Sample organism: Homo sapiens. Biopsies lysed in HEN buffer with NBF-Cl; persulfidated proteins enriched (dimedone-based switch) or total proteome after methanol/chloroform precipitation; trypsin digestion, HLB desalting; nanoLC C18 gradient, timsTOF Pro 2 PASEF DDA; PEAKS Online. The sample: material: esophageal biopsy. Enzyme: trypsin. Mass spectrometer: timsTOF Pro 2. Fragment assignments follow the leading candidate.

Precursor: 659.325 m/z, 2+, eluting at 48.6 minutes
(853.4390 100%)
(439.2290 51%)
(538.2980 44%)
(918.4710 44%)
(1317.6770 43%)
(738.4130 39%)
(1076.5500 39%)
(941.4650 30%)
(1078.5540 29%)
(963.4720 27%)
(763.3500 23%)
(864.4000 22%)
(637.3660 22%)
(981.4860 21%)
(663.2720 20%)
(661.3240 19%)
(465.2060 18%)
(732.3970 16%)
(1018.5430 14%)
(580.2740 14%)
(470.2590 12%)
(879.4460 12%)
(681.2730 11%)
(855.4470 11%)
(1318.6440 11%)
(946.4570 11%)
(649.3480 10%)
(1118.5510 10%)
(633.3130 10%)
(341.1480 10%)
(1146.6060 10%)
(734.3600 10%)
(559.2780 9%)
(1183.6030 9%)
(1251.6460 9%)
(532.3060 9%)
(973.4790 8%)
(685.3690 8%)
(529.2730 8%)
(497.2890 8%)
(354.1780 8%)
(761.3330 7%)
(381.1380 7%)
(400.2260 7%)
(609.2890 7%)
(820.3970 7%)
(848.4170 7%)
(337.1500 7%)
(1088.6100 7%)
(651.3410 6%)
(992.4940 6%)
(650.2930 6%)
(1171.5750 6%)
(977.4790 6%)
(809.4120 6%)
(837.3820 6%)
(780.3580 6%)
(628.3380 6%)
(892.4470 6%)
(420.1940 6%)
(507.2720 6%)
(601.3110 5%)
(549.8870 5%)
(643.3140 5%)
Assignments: 439.2290 is y3 +YTR, 538.2980 is y4 +V, 637.3660 is y5 +V, 738.4130 is y6 +T, 853.4390 is y7 +D, 1078.5540 is y9 +PQ, 337.1500 is b4, 465.2060 is b5 +Q, 780.3580 is b8 +DTV, 1118.5510 is y10-17, 663.2720 is b7-18, 354.1780 is int AGPQ
Peptide: (-17.03)-QAGPQDTVVYTR, 0.99
Modifications: cyclisation to pyroglutamate on the N-terminus
Explained intensity: 36%
Neutral mass: 1316.635 Da